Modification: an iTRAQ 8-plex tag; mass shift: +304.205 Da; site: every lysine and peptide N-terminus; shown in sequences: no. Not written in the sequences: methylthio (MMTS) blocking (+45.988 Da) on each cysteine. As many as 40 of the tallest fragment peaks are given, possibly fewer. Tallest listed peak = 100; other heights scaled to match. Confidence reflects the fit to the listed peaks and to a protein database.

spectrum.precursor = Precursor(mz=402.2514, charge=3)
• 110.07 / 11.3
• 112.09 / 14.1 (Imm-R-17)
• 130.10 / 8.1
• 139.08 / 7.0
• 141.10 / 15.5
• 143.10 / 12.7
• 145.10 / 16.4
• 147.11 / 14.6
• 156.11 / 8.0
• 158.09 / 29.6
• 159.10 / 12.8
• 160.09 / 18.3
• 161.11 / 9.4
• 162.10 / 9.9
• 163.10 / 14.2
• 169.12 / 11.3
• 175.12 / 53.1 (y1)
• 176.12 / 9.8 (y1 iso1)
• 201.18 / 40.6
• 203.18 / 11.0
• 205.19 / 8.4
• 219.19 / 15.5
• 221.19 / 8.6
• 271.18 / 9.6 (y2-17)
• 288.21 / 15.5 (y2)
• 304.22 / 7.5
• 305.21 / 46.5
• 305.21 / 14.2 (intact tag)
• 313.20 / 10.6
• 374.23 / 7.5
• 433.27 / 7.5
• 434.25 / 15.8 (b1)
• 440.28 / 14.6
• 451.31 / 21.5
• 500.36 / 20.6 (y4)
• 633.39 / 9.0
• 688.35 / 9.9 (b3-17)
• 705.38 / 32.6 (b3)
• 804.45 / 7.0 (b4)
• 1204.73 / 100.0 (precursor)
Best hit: ERDVILR (0.90)
Mods: only the fixed ones; Calculated monoisotopic mass: 1203.7242 Da; Matched intensity: 43%; Backbone bonds with an ion: 5 of 6; Species: Homo sapiens; Order taken from the database: R2-D3

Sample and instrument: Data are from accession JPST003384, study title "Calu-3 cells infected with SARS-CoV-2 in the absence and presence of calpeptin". Sample species: Homo sapiens. Sample conditions: strain: Calu-3; material: cells. Proteins were digested with trypsin. Spectra from TripleTOF 5600.